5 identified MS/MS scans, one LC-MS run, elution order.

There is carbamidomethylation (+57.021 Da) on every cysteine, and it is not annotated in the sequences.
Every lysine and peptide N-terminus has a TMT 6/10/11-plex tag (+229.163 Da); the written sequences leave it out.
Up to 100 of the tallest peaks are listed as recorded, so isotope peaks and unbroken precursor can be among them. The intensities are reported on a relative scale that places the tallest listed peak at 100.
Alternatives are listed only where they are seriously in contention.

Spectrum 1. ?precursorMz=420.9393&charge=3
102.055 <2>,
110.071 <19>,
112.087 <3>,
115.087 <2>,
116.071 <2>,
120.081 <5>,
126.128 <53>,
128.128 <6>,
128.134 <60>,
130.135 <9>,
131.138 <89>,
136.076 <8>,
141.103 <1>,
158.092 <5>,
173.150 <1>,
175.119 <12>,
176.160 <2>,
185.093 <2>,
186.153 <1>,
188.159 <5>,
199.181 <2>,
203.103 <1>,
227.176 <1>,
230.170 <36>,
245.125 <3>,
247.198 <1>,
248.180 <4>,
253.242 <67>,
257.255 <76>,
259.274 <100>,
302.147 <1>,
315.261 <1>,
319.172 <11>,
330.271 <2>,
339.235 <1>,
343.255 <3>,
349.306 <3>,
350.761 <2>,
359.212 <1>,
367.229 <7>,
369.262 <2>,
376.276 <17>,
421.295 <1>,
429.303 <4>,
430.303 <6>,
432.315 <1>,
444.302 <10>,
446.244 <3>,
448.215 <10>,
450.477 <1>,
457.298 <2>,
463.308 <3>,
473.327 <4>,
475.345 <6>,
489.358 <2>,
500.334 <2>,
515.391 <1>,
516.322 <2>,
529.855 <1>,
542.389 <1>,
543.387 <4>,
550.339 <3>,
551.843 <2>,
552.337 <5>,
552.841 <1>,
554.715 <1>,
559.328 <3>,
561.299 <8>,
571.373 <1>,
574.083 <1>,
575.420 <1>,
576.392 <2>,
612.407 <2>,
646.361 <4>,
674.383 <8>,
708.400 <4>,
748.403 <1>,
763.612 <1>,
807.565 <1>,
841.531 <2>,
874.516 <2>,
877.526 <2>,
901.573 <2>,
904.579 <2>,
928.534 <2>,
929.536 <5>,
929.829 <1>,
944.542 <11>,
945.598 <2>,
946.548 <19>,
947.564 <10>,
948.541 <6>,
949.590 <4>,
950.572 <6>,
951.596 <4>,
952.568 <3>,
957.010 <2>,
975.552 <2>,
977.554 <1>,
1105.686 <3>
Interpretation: KLIEGSR [0.90]
Ions assigned: 131.138: tag reporter, 128.134: tag reporter, 126.128: tag reporter, 230.170: whole tag, 175.119: y1, 319.172: y3, 448.215: y4, 130.135: tag reporter, 674.383: y6, 561.299: y5, 128.128: tag reporter, 158.092: y1-NH3, 463.308: b4-NH3^2+, 245.125: y2-NH3, 112.087: immonium R-NH3, 500.334: b5^2+, 350.761: b2^2+, 102.055: immonium E, 302.147: y3-NH3

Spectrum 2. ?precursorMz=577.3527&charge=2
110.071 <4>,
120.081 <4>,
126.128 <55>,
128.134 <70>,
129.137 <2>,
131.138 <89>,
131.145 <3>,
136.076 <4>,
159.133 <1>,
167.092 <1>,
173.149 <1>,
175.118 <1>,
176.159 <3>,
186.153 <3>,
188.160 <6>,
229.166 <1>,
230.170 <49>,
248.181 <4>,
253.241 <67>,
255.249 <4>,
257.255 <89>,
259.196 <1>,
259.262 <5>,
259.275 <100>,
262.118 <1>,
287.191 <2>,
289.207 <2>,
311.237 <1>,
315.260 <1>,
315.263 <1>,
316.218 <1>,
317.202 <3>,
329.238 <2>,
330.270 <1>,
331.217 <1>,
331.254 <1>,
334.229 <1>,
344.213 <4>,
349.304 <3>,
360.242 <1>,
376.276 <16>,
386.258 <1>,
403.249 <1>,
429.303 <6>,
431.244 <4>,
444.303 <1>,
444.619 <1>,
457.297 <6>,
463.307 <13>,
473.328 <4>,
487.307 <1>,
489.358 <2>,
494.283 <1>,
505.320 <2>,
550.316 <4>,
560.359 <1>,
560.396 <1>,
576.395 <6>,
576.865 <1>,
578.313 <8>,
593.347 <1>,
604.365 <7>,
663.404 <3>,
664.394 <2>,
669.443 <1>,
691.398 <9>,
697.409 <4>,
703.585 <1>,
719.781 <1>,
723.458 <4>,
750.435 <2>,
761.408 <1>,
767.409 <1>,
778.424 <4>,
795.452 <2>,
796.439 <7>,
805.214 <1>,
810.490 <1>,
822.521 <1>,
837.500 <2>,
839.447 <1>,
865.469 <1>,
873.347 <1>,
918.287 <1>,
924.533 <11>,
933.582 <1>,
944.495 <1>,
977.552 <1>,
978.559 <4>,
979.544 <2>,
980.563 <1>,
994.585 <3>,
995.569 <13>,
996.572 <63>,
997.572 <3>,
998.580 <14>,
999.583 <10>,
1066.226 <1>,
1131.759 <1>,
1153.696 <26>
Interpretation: GGLFSSK [0.90]
Ions assigned: 131.138: tag reporter, 128.134: tag reporter, 126.128: tag reporter, 230.170: whole tag, 1153.696: prec, 376.276: y1, 463.307: y2, 691.398: b5, 604.365: b4, 457.297: b3, 429.303: a3, 778.424: b6, 697.409: y4, 344.213: b2, 120.081: immonium F, 663.404: a5, 131.145: tag reporter, 287.191: b1, 129.137: tag reporter, 750.435: a6, 316.218: a2, 810.490: y5, 259.196: a1

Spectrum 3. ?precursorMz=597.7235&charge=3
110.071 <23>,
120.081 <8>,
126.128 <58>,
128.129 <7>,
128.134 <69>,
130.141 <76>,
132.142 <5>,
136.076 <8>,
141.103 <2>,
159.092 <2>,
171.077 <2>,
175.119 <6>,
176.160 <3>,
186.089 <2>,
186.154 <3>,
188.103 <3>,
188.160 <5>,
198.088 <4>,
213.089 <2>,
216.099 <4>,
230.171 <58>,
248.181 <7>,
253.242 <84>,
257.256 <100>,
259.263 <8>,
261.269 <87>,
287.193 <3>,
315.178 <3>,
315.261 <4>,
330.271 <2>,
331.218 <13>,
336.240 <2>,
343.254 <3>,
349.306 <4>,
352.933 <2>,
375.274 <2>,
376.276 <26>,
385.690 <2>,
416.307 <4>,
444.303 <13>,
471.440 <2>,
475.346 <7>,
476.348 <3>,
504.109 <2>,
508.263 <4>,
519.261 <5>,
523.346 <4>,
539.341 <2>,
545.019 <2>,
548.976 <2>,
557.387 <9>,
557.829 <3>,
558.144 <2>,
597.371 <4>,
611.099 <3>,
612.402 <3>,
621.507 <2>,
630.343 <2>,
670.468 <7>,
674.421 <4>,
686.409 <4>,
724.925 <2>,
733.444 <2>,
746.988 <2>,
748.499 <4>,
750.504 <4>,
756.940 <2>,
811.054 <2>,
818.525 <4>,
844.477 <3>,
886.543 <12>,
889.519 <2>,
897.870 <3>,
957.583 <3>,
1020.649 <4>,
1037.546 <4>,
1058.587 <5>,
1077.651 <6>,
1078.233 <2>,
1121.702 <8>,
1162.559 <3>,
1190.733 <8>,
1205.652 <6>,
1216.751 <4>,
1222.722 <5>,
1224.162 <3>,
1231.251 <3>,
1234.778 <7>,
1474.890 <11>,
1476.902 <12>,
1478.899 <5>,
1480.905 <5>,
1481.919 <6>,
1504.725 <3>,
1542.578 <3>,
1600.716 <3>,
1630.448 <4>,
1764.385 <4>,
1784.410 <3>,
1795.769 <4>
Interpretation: TILLTDATKK [0.99]
Ions assigned: 130.141: tag reporter, 128.134: tag reporter, 230.171: whole tag, 126.128: tag reporter, 376.276: y1, 444.303: b2, 331.218: b1, 886.543: b6, 557.387: b3, 1121.702: y6, 670.468: b4, 128.129: tag reporter, 1234.778: y7, 1020.649: y5, 416.307: a2, 957.583: b7

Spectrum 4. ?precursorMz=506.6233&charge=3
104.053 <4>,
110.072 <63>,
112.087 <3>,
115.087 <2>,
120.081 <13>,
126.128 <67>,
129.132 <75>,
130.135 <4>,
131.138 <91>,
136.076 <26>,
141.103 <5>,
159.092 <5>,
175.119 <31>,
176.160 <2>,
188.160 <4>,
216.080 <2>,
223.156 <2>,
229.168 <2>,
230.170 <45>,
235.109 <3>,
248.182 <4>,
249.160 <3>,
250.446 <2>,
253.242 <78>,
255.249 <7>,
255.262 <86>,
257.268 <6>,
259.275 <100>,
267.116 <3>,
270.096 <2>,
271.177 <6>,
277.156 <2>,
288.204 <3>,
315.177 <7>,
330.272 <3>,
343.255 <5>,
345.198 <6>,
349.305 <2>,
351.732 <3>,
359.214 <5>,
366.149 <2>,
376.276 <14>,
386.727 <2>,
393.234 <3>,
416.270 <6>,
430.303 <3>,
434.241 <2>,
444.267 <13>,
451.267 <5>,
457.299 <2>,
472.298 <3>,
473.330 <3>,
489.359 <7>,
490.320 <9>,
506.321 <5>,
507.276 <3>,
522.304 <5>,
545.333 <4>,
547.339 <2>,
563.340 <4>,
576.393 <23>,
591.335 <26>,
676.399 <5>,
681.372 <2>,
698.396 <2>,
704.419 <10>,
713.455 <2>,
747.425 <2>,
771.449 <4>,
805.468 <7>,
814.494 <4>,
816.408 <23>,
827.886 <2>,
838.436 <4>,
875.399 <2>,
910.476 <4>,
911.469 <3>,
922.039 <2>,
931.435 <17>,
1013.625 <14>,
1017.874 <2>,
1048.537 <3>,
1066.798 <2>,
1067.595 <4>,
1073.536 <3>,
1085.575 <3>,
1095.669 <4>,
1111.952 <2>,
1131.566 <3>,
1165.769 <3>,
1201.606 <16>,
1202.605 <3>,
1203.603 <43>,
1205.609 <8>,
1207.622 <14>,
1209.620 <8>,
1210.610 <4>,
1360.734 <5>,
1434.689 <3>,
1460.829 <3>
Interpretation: KDYMAYLR [0.90]
Ions assigned: 131.138: tag reporter, 129.132: tag reporter, 126.128: tag reporter, 230.170: whole tag, 175.119: y1, 136.076: immonium Y, 816.408: y6, 931.435: y7, 271.177: y2-NH3, 522.304: y4, 451.267: y3, 104.053: immonium M, 1067.595: b5, 130.135: tag reporter, 288.204: y2, 351.732: b2^2+, 112.087: immonium R-NH3, 434.241: y3-NH3

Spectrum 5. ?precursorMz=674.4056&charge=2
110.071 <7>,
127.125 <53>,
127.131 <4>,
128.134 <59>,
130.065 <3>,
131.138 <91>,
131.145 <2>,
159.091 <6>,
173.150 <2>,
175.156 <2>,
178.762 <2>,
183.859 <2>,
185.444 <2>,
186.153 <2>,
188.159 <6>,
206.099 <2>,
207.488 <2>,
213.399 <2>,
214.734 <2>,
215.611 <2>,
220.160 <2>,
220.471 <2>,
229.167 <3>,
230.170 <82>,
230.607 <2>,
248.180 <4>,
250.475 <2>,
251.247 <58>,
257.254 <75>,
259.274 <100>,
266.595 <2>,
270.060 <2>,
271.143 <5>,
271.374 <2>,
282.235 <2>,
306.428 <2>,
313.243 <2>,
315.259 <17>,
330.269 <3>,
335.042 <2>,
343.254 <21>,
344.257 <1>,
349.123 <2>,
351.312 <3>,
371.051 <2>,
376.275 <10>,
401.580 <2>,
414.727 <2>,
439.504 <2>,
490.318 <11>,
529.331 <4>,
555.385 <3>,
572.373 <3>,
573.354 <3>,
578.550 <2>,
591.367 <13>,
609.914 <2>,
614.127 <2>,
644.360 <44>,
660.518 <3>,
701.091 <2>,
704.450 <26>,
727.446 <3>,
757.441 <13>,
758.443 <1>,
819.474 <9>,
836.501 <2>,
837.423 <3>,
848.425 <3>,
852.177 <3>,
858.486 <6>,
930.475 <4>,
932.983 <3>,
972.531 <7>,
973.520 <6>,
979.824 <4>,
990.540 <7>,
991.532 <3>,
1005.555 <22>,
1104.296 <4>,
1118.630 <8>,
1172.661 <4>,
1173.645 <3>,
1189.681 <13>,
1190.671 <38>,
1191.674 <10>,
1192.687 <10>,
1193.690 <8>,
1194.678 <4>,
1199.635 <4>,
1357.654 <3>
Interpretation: LWDLTNK [0.99]
Ions assigned: 131.138: tag reporter, 230.170: whole tag, 128.134: tag reporter, 127.125: tag reporter, 644.360: b3, 704.450: y4, 1005.555: y6, 343.254: b1, 315.259: a1, 757.441: b4, 591.367: y3, 490.318: y2, 376.275: y1, 819.474: y5, 972.531: b6, 858.486: b5, 159.091: immonium W, 127.131: tag reporter, 529.331: b2, 573.354: y3-H2O, 131.145: tag reporter, 758.443: b4 isotope, 344.257: b1 isotope

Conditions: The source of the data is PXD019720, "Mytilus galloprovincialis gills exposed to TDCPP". Biological source: Mytilus galloprovincialis. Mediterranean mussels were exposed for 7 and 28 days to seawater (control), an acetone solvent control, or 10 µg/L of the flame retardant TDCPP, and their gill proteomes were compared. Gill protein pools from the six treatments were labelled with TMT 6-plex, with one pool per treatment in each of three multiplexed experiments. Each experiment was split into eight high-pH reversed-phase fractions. The sample: run type: fraction series; material: gills; mixed conditions: control, solvent control (acetone) and TDCPP 10 µg/L at 7 and 28 days; extract: high pH reversed-phase peptide fraction; fraction: fraction 7. The protein sample was treated with trypsin for digestion. For these measurements the instrument was LTQ Orbitrap Elite.